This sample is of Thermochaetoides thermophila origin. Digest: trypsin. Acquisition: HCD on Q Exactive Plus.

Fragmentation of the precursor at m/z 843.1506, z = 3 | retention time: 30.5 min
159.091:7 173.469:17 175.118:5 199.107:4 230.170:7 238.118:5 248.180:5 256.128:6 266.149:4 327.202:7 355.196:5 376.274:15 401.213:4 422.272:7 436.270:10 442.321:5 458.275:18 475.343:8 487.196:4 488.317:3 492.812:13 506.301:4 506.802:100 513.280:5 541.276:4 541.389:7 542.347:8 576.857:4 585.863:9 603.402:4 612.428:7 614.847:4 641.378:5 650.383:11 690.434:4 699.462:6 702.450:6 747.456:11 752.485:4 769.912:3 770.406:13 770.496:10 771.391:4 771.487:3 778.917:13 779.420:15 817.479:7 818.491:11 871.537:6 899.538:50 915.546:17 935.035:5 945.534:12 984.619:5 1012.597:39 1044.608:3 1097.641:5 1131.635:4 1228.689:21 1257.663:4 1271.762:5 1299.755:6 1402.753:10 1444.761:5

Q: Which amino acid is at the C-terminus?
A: Arginine (R).

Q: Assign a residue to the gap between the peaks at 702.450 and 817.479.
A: The gap is 115.029, which matches aspartate (D), residue mass 115.027.

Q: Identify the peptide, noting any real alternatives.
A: (tmt)-RFQPIIVSEPSVQDTISILR (confident)

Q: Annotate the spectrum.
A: y11 = 1228.689 | b6²⁺ = 492.812 | y8 = 945.534 | b9²⁺ = 650.383 | b5²⁺ = 436.270 | b8²⁺ = 585.863 | b7²⁺ = 542.347 | whole tag = 230.170 | y7 = 817.479 | b9 = 1299.755 | y6 = 702.450 | b5 = 871.537 | y13 = 1444.761 | b9-H2O²⁺ = 641.378 | b6 = 984.619 | a9 = 1271.762 | y1 = 175.118 | y10 = 1131.635 | b8-H2O²⁺ = 576.857 | y11²⁺ = 614.847 | y9 = 1044.608 | y4 = 488.317

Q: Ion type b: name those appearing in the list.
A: b5, b6, b7, b8 and b9.